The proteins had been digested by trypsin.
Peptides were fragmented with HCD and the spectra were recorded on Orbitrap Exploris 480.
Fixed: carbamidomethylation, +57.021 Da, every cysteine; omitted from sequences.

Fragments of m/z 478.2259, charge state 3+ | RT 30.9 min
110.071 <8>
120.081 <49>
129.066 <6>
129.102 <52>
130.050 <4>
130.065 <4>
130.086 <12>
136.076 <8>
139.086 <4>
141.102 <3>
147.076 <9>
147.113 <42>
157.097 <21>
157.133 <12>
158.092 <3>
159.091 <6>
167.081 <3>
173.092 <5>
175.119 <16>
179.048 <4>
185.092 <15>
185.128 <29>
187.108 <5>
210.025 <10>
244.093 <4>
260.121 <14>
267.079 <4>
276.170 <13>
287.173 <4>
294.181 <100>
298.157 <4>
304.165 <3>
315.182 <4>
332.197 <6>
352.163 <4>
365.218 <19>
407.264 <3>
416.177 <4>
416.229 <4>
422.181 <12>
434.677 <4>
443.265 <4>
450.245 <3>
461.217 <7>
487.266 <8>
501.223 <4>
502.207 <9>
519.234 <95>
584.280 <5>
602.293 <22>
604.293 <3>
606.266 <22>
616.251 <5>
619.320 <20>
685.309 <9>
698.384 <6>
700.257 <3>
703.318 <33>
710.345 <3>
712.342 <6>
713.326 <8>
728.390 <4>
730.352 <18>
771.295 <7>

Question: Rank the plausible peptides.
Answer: KWTADQPSPSCR 99%

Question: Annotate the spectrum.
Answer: 519.23 is y4 | 703.32 is y6 | 602.29 is b5 | 606.27 is y5 | 730.35 is b6 | 175.12 is y1 | 260.12 is y4++ | 422.18 is y3 | 685.31 is y6-H2O | 502.21 is y4-NH3 | 713.33 is b6-NH3 | 487.27 is b4 | 159.09 is imm. W | 712.34 is b6-H2O | 584.28 is b5-H2O | 315.18 is b2 | 416.18 is int(TADQ) | 416.23 is b3 | 352.16 is y6++ | 298.16 is b2-NH3 | 501.22 is y4-H2O | 158.09 is b2++

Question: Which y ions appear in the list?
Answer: y1, y3, y4, y5 and y6.

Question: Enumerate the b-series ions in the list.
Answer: b2, b3, b4, b5 and b6.